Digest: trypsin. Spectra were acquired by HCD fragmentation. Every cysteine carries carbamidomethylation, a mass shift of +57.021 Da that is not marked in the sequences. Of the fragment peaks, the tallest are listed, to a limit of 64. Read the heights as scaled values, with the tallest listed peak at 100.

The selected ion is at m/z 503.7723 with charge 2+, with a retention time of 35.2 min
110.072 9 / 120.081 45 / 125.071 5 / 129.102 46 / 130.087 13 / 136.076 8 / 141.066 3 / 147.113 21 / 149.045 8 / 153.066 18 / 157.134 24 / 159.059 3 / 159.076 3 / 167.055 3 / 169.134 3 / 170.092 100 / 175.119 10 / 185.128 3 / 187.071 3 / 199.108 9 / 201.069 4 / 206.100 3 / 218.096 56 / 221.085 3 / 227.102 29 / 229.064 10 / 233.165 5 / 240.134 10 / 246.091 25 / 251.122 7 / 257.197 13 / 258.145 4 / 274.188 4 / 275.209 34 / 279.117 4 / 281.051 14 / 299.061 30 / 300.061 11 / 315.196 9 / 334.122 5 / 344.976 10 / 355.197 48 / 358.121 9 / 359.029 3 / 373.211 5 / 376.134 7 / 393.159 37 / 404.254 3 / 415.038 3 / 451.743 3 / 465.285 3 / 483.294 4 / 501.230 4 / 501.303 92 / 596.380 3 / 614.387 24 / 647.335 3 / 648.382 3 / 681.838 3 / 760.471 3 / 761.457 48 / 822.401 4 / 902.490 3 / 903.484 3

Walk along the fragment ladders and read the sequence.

Neutral precursor mass: 1005.530 Da, from m/z 503.7723 at charge 2+.

Series: y; read from: C-terminus; start: water plus a proton (19.018):
y1 147.113: +128.095 = K
y2 275.209: +128.096 = K
y3 404.254: +129.045 = tentatively E
y4 501.303: +97.049 = P
y5 614.387: +113.084 = L/I
y6 761.457: +147.070 = F
Interval from the last y ion to the full peptide (MH+): 245.08 = maybe M + N; order not shown

The b ions, taken from the N-terminus, build up from a proton (1.007):
b2 246.091: +245.084 = maybe M + N; order not shown
b3 393.159: +147.068 = F

That gives [gap 245.084]FLP[gap 129.045]KK; these steps do not settle the rest. Read L as L or I.

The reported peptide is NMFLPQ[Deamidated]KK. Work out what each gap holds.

Gap 245.084 -> NM (245.083)
Gap 129.045 -> Q[Deamidated] (129.043)
Calculated mass 1005.532 Da; observed 1005.530 Da.

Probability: 99%
Explained peaks: 120.08 = immonium F, 129.10 = y1-18, 130.09 = y1-17, 147.11 = y1, 199.11 = internal PQ[Deamidated]-28, 218.10 = a2, 227.10 = internal PQ[Deamidated], 229.06 = b2-17, 246.09 = b2, 251.12 = internal MF-28, 257.20 = y2-18, 258.15 = internal Q[Deamidated]K, 275.21 = y2, 279.12 = internal MF, 355.20 = internal PQ[Deamidated]K, 376.13 = b3-17, 393.16 = b3, 404.25 = y3, 483.29 = y4-18, 501.30 = y4, 614.39 = y5, 761.46 = y6